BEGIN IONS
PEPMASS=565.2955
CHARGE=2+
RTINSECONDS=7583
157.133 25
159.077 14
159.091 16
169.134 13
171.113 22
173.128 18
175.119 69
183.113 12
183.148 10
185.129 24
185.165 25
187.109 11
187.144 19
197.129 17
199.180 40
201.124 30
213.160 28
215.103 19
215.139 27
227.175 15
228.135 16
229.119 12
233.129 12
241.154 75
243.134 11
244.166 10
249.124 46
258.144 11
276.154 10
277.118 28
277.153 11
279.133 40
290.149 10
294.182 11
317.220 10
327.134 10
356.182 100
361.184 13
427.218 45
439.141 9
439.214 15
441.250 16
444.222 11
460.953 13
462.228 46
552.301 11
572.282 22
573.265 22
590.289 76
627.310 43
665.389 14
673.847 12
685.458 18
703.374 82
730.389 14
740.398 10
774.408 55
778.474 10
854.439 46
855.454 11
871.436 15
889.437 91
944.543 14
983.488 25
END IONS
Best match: (+27.99)-LVDALQTADR [85%]
PTMs: formylation on the N-terminus
Precursor mass error: -0.9 ppm
Intensity explained: 51%
Backbone bonds with an ion: 8 of 9
Protein match: Peroxiredoxin (aq_858, O67024)
Precursor neutral mass: 1128.576 Da
Peak assignments: y1 at 175.119, y2 at 290.149, y3 at 361.184, y4 at 462.228, y5 at 590.289, y6 at 703.374, y7 at 774.408, y8 at 889.437, b2 at 241.154, b3 at 356.182, b4 at 427.218, y4-H2O at 444.222, y5-H2O at 572.282, y5-NH3 at 573.265, y8-H2O at 871.436, a2 at 213.160, AL-CO internal at 157.133, AL internal at 185.129, VD-CO internal at 187.109, VD internal at 215.103

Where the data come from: Material from Aquifex aeolicus was analysed. Digestion protease: trypsin. Acquisition: HCD on Q Exactive.